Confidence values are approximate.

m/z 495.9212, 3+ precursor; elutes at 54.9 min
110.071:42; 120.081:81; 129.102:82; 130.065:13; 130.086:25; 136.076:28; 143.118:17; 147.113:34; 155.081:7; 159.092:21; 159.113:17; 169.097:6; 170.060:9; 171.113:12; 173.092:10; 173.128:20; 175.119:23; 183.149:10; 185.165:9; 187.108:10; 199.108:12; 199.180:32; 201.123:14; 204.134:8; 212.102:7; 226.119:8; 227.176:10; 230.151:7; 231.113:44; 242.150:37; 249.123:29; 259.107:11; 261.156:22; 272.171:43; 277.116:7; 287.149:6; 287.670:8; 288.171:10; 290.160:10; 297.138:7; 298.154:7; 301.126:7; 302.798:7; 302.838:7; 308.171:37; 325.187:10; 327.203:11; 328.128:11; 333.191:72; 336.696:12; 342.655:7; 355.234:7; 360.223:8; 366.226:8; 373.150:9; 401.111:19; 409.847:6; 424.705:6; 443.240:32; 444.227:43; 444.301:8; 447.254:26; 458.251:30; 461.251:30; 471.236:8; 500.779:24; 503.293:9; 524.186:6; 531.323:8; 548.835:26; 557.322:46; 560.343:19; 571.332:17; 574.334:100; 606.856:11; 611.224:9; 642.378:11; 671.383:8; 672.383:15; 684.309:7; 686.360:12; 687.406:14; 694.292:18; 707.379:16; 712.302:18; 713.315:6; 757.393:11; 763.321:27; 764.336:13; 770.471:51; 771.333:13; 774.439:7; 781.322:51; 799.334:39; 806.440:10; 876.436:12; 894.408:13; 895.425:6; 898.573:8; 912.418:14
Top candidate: AVHYN(-nh3)GSSLLQWK - favoured, 70%
Interpreted peaks: 147.113 y1 +K, 333.191 y2 +W, 461.251 y3 +Q, 574.334 y4 +L, 287.670 y4^2, 171.113 b2 +AV, 308.171 b3 +H, 471.236 b4 +Y, 712.302 b7 +N(-nh3)GS, 799.334 b8 +S, 912.418 b9 +L, 129.102 y1-H2O, 130.086 y1-NH3, 443.240 y3-H2O, 444.227 y3-NH3, 290.160 b3-H2O, 694.292 b7-H2O, 781.322 b8-H2O, 894.408 b9-H2O, 143.118 a2, 684.309 a7, 355.234 int. LLQ, 110.071 Imm-H, 136.076 Imm-Y, 159.092 Imm-W

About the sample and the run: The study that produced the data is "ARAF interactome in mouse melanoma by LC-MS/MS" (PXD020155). The sample under study is from Mus musculus. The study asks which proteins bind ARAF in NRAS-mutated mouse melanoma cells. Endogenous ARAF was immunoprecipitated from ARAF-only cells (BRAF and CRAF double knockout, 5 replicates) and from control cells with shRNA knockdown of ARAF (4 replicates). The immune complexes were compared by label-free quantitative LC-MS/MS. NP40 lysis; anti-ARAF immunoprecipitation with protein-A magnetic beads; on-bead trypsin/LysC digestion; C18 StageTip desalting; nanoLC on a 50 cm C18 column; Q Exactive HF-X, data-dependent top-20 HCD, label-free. Sample details: strain: NRAS-mutated mouse melanoma cells; material: cultured melanoma cells; medium: HAM F-12 with 10% fetal bovine serum; extract: anti-ARAF immunoprecipitation, on-bead tryptic digest. Digestion was done with trypsin. The peptide ions were fragmented by HCD; the mass spectrometer was Q Exactive HF-X.